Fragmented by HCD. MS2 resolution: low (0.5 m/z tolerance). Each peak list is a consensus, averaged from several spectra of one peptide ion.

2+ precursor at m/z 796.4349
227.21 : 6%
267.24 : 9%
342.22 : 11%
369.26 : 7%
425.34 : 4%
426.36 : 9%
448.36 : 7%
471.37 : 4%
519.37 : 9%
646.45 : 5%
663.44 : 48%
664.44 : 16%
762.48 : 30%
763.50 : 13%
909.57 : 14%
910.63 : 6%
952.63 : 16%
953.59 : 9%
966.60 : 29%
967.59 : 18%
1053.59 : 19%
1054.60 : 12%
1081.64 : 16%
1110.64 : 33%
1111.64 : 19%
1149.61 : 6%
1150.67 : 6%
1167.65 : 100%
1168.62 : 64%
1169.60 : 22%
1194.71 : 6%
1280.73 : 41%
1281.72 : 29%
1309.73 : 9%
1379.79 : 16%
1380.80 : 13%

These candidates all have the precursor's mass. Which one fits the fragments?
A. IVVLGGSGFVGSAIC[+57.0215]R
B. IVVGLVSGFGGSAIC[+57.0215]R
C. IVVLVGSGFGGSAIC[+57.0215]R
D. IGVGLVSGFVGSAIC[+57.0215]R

The answer is A. Matched fragment ions of the b and y series: 12 for A, 7 for B, 7 for C and 7 for D.

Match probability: 99%
Assigned peaks:
1167.65 y12
1168.62 y12 M+1
663.44 y6
1280.73 y13
1110.64 y11
762.48 y7
966.60 y9
1281.72 y13 M+1
1111.64 y11 M+1
1053.59 y10
967.59 y9 M+1
1379.79 y14
664.44 y6 M+1
909.57 y8
1380.80 y14 M+1
763.50 y7 M+1
1054.60 y10 M+1
519.37 y4
448.36 y3
910.63 y8 M+1
1149.61 y12-H2O
646.45 y6-NH3
425.34 b4